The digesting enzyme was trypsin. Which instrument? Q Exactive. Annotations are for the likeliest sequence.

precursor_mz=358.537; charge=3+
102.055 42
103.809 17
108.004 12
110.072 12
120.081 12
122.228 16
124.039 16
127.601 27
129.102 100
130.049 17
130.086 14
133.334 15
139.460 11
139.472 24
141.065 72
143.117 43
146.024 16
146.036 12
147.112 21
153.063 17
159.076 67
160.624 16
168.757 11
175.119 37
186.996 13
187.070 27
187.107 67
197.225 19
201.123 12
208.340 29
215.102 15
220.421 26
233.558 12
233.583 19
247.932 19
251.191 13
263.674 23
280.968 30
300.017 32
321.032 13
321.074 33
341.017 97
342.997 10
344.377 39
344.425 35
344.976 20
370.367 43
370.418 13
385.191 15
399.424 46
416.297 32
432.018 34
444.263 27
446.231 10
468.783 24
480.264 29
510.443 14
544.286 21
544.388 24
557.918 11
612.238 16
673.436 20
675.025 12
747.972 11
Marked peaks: 147.11 (y1 +K), 416.30 (y3 +LR), 544.39 (y4 +K), 673.44 (y5 +E), 444.26 (y7++ +DV), 187.07 (b2 +GE), 129.10 (y1-H2O), 130.09 (y1-NH3), 159.08 (a2), 102.06 (imm(E))
Possible identities: {"GEDVEKLRK": "90%"}
Chemical formula: C45H80N14O16
Theoretical neutral mass: 1072.5877 Da
Intensity explained: 23%
Bonds covered: 5 of 8
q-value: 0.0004
Measured neutral mass: 1072.589 Da
Order not shown by the fragments: G1-E2, D3-V4, L7-R8